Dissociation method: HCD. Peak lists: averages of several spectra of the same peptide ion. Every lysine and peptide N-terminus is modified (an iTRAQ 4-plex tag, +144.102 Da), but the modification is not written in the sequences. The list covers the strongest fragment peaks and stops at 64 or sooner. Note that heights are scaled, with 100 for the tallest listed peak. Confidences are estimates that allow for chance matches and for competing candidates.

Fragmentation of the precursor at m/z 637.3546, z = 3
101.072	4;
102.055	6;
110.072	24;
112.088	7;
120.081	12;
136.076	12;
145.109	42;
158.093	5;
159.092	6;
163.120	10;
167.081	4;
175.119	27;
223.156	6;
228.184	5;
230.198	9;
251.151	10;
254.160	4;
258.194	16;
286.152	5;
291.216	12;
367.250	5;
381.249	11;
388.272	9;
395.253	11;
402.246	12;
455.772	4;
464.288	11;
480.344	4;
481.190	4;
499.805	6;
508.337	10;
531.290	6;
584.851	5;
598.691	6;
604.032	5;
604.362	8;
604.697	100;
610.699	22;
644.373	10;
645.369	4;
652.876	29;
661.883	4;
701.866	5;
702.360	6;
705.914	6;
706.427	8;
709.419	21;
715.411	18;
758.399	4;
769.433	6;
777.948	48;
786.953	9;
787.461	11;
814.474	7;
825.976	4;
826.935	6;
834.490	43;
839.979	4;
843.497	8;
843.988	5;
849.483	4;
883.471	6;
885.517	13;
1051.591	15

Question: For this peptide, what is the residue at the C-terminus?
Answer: Arginine, symbol R.

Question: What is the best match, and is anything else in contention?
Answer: LHLPRPS(ph)AVALEVQR
P(correct): 99%

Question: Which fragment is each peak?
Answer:
imm(Q): 101.072
imm(E): 102.055
imm(H): 110.072
imm(R-NH3): 112.088
tag ion: 145.109
y1-NH3: 158.093
y1: 175.119
int(HL-CO): 223.156
a1: 230.198
int(HL): 251.151
int(PR): 254.160
b1: 258.194
y2-NH3: 286.152
int(LPR): 367.250
b5++: 381.249
b2: 395.253
y3: 402.246
b7-H3PO4++: 464.288
a3: 480.344
b8-H3PO4++: 499.805
b3: 508.337
y4: 531.290
precursor-H3PO4+++: 604.697
y5: 644.373
y5 13C: 645.369
y12-H3PO4++: 652.876
y12++: 701.866
y12++ 13C: 702.360
y13-H3PO4++: 709.419
y6: 715.411
y14-H3PO4++: 777.948
y7: 814.474
y14++: 826.935
y8: 885.517
y10-H3PO4: 1051.591